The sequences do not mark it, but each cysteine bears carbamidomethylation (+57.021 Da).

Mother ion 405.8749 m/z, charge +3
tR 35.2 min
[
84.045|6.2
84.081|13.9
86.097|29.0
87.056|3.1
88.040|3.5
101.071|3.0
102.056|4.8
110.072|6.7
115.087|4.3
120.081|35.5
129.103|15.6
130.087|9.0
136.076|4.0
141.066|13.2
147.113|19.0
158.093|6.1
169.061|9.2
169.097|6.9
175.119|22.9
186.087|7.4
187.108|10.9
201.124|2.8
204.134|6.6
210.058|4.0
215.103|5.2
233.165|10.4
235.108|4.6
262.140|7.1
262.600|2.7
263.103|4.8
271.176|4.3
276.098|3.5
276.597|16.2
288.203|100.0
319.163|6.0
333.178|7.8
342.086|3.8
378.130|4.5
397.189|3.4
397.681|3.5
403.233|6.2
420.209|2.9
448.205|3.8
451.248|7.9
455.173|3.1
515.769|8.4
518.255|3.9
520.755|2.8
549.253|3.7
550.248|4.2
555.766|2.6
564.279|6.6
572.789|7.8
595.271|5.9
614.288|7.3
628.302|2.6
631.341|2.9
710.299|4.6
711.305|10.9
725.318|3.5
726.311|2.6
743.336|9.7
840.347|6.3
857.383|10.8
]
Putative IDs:
1) ANENRLDDIR (99%)
Modifications: none | Formula: C48H82N18O19 | Theoretical neutral mass: 1214.6004 Da | Precursor error: +2.1 ppm | Matched intensity: 42% | Cleavages seen: 8 of 9 | Protein's organism: Caenorhabditis elegans | Measured neutral mass: 1214.603 Da
Ions assigned: 84.045 -> immonium E-H2O, 86.097 -> immonium L/I, 87.056 -> immonium N, 88.040 -> immonium D, 102.056 -> immonium E, 158.093 -> a2, 169.061 -> b2-NH3, 175.119 -> y1, 186.087 -> b2, 271.176 -> y2-NH3, 288.203 -> y2, 403.233 -> y3, 451.248 -> y7^2+, 515.769 -> y8^2+, 518.255 -> y4, 564.279 -> y9-NH3^2+, 572.789 -> y9^2+, 631.341 -> y5

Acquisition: Species in the dataset: Caenorhabditis elegans and Homo sapiens. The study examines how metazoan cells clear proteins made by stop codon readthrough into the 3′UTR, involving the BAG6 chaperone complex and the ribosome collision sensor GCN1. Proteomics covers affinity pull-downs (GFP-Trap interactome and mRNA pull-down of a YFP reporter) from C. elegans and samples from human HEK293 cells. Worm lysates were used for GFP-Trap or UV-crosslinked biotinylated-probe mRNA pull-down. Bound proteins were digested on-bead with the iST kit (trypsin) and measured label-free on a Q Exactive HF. Cleavage enzyme: trypsin. MS instrument: Q Exactive HF | fragmentation: HCD.